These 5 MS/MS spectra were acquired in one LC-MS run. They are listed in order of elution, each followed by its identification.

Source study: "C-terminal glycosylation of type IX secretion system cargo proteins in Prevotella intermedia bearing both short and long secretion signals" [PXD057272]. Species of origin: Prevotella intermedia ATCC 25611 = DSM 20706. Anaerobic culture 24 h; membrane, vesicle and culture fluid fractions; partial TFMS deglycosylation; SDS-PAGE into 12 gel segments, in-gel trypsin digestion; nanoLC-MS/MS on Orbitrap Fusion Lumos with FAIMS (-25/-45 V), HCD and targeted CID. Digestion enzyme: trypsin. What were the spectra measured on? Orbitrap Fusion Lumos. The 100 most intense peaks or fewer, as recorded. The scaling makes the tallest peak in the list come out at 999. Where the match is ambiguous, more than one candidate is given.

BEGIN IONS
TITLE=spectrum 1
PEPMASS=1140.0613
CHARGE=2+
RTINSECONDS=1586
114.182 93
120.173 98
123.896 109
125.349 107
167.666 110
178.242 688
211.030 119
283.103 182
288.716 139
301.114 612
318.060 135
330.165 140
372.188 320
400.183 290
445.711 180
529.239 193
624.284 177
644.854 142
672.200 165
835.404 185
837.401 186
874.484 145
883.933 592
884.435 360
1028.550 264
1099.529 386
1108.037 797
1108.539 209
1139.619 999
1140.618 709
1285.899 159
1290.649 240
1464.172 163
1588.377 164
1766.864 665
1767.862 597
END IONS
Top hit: EGNVIPGNAHFDTTKGHIESR, probable, 90%
Fragment matches:
b3-H2O 283.103
b3 301.114
int. IES 330.165
a4 372.188
b4 400.183
y15 2+ 835.404
y16 2+ 883.933
y16 2+ M+1 884.435
y9 1028.550
y11 1290.649
y16 1766.864
y16 M+1 1767.862

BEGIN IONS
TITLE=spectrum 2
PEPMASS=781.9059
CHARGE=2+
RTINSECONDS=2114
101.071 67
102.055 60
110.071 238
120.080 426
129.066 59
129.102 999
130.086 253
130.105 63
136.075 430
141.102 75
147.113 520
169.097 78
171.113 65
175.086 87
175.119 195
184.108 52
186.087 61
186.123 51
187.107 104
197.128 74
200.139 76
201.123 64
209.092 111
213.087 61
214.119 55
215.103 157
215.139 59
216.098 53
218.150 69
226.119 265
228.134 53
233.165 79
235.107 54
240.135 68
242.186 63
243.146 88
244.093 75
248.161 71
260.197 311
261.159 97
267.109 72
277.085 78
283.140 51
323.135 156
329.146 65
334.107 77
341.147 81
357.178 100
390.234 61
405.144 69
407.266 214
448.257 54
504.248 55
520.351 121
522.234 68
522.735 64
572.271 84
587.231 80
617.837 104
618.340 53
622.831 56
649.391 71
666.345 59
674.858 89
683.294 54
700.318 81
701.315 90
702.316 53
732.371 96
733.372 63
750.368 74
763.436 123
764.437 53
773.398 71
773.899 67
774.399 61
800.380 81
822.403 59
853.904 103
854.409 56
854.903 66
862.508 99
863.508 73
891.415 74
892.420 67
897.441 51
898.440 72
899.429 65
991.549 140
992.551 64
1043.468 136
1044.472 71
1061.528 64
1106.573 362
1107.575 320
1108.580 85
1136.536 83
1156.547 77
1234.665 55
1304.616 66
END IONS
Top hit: VDNKDEVNELFIK, secure, 99%
Fragment matches:
imm E 102.055
imm F 120.080
y1-H2O 129.102
y1-NH3 130.086
y1-H2O M+1 130.105
y1 147.113
int. VN-CO 186.123
a2 187.107
int. VN 214.119
b2 215.103
int. NE-CO 216.098
int. LF-CO 233.165
y2-H2O 242.186
int. NK 243.146
int. NE 244.093
y2 260.197
int. LF 261.159
b3 329.146
int. NEL 357.178
y3-NH3 390.234
y3 407.266
int. NELF 504.248
y4 520.351
b9 2+ 522.234
b9 2+ M+1 522.735
b5 572.271
y10 2+ 617.837
y10 2+ M+1 618.340
y5 649.391
y11-NH3 2+ 666.345
y11 2+ 674.858
b6-H2O 683.294
b6 701.315
b6 M+1 702.316
y12 2+ 732.371
y6 763.436
y6 M+1 764.437
prec-NH3 2+ 773.398
prec-NH3 2+ M+1 773.899
prec-NH3 2+ M+2 774.399
b7 800.380
y7 862.508
y7 M+1 863.508
y8 991.549
y8 M+1 992.551
b9 1043.468
b9 M+1 1044.472
y9 1106.573
y9 M+1 1107.575
y9 M+2 1108.580
b10 1156.547
y10 1234.665

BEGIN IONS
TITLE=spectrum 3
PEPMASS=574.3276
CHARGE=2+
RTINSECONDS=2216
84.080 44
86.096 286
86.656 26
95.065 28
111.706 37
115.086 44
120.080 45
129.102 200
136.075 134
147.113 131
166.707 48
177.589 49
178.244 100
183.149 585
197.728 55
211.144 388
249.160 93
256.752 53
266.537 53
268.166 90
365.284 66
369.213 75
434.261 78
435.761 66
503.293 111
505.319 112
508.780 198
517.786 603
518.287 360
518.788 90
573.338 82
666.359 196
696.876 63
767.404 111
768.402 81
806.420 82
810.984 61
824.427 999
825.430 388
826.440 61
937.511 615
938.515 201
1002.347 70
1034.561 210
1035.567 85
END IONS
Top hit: IPLGTYSLAGR, secure, 99%
Fragment matches:
imm L/I 86.096
imm Y 136.075
a2 183.149
b2 211.144
int. PLG 268.166
int. PLGT 369.213
y5 503.293
y10-H2O 2+ 508.780
y10 2+ 517.786
y10 2+ M+1 518.287
y10 2+ M+2 518.788
y6 666.359
y7 767.404
y7 M+1 768.402
y8-H2O 806.420
y8 824.427
y8 M+1 825.430
y8 M+2 826.440
y9 937.511
y9 M+1 938.515
y10 1034.561
y10 M+1 1035.567

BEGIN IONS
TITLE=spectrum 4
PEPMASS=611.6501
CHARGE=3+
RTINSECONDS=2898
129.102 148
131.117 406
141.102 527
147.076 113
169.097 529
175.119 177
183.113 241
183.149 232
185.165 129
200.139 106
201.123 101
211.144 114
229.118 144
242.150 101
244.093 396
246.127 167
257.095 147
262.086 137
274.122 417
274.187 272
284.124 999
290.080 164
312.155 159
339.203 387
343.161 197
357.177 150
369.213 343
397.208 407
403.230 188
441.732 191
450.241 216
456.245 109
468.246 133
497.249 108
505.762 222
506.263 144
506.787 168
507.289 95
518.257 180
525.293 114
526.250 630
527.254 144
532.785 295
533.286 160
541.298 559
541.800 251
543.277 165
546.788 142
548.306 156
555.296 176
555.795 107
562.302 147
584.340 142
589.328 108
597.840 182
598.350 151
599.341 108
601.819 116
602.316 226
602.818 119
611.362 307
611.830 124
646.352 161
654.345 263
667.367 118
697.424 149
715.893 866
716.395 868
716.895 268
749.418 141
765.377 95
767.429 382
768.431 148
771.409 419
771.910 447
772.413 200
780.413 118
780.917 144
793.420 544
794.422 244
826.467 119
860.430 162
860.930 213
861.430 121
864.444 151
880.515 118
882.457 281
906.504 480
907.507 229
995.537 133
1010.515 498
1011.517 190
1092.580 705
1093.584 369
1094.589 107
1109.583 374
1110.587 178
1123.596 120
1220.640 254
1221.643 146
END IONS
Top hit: LC(+57.02)EPLQWLFKDEVR, secure, 99%
Fragment matches:
y1 175.119
a2 246.127
b2 274.122
y2 274.187
int. PLQ 339.203
y3 403.230
int. EPLQ 468.246
y4 518.257
y9-H2O 2+ 601.819
y9-NH3 2+ 602.316
y9-NH3 2+ M+1 602.818
y5 646.352
y10 2+ 667.367
y11 2+ 715.893
y11 2+ M+1 716.395
y11 2+ M+2 716.895
y12-H2O 2+ 771.409
y12-H2O 2+ M+1 771.910
y12-H2O 2+ M+2 772.413
y12 2+ 780.413
y12 2+ M+1 780.917
y6 793.420
y6 M+1 794.422
y13 2+ 860.430
y13 2+ M+1 860.930
y13 2+ M+2 861.430
y7 906.504
y7 M+1 907.507
y8 1092.580
y8 M+1 1093.584
y8 M+2 1094.589
y9 1220.640
y9 M+1 1221.643

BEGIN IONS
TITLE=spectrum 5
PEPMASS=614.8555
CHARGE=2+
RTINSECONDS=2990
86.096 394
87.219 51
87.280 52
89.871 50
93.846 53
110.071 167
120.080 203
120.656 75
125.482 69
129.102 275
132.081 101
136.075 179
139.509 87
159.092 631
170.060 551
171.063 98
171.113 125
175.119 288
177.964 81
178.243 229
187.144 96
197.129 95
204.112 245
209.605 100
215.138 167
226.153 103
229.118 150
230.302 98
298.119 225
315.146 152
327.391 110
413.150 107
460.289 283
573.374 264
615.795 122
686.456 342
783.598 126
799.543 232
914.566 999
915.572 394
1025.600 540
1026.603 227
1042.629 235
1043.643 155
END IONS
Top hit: WQDLLLSVVR, secure, 99%
Fragment matches:
imm L/I 86.096
imm W 159.092
y1 175.119
int. DL 229.118
b2-NH3 298.119
b2 315.146
b3-NH3 413.150
y4 460.289
y5 573.374
y6 686.456
y7 799.543
y8 914.566
y8 M+1 915.572
y9-NH3 1025.600
y9-NH3 M+1 1026.603
y9 1042.629